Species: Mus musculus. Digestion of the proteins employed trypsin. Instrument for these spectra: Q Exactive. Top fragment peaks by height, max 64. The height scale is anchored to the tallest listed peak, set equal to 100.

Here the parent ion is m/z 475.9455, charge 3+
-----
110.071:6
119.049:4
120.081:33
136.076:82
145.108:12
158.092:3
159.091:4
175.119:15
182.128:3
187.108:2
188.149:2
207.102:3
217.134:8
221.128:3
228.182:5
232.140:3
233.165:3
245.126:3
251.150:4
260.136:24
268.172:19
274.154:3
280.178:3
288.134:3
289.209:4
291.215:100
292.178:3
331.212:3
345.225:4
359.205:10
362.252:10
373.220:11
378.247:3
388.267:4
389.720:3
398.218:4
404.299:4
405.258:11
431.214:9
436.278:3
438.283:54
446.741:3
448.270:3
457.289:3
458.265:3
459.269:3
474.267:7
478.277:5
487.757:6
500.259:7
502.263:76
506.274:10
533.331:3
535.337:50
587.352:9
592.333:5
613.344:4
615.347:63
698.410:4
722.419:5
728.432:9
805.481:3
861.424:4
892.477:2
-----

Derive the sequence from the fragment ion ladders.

For the precursor at m/z 475.9455 in charge state 3+, the neutral mass is 1424.815 Da.

y ladder (C-terminus first), start = water + proton (19.018):
y1 291.215: +272.197 = K(+144.10)
y2 438.283: +147.068 = F
y3 535.337: +97.054 = P
Subtracting the last y ion from MH+: 890.48 = a gap of unknown composition

We read the b series from the N-terminus, starting from a proton (1.007):
b1 260.136: +259.129 = D with the terminal +144.10
b2 373.220: +113.084 = L/I
b3 502.263: +129.043 = E
b4 615.347: +113.084 = L/I
b5 728.432: +113.085 = L/I

Given the precursor mass, the b ion at 728.432 and the y ion at 535.337 break bonds that are 163.06 apart: Y

It matches [+144.1021]-DLELLYPFK[+144.1021], which is 1424.816 Da by calculation. These steps cannot tell L from I.

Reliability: near certain, 99%
Fragment annotation: 291.215 (y1), 136.076 (imm Y), 502.263 (b3), 615.347 (b4), 438.283 (y2), 535.337 (y3), 120.081 (imm F), 260.136 (b1), 268.172 (y3++), 145.108 (whole tag), 373.220 (b2), 587.352 (a4), 728.432 (b5), 474.267 (a3), 345.225 (a2), 232.140 (a1)